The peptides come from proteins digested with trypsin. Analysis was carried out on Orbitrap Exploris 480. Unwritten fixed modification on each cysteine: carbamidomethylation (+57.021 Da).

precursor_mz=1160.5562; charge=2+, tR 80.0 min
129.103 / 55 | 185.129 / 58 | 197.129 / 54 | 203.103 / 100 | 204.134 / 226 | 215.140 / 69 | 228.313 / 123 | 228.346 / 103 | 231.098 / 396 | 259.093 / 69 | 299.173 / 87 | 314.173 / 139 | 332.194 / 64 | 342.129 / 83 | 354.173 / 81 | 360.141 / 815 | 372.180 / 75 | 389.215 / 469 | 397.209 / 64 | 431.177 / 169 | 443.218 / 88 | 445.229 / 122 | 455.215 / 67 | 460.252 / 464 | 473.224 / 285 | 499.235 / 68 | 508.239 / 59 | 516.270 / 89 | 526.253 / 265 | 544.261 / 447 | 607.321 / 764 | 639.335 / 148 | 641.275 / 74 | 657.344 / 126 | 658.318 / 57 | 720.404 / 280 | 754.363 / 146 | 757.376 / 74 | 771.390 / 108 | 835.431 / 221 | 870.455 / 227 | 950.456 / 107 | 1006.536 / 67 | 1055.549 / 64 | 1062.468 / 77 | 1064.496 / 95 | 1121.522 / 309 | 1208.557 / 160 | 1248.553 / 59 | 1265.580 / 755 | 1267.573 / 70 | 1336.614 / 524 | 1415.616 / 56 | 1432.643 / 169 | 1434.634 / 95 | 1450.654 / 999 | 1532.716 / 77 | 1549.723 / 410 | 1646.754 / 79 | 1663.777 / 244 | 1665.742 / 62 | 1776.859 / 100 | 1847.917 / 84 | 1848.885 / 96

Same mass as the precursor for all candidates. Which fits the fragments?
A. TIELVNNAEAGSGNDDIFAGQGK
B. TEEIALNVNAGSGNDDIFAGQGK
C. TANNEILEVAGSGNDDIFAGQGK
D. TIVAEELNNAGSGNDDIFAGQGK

Option B.

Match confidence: near certain
Fragment annotation: 204.134 = y2 +GK, 332.194 = y3 +Q, 389.215 = y4 +G, 460.252 = y5 +A, 607.321 = y6 +F, 720.404 = y7 +I, 835.431 = y8 +D, 950.456 = y9 +D, 1064.496 = y10 +N, 1121.522 = y11 +G, 1208.557 = y12 +S, 1265.580 = y13 +G, 1336.614 = y14 +A, 1450.654 = y15 +N, 1549.723 = y16 +V, 1663.777 = y17 +N, 1776.859 = y18 +L, 231.098 = b2 +TE, 360.141 = b3 +E, 473.224 = b4 +I, 544.261 = b5 +A, 657.344 = b6 +L, 771.390 = b7 +N, 870.455 = b8 +V, 129.103 = y1-H2O, 1248.553 = y13-NH3, 1432.643 = y15-H2O, 1646.754 = y17-NH3, 342.129 = b3-H2O, 455.215 = b4-H2O, 526.253 = b5-H2O, 639.335 = b6-H2O, 754.363 = b7-NH3, 203.103 = a2, 445.229 = a4, 516.270 = a5, 185.129 = int(IA), 259.093 = int(EE), 299.173 = int(ALN), 314.173 = int(EIA), 372.180 = int(EEI), 443.218 = int(EEIA)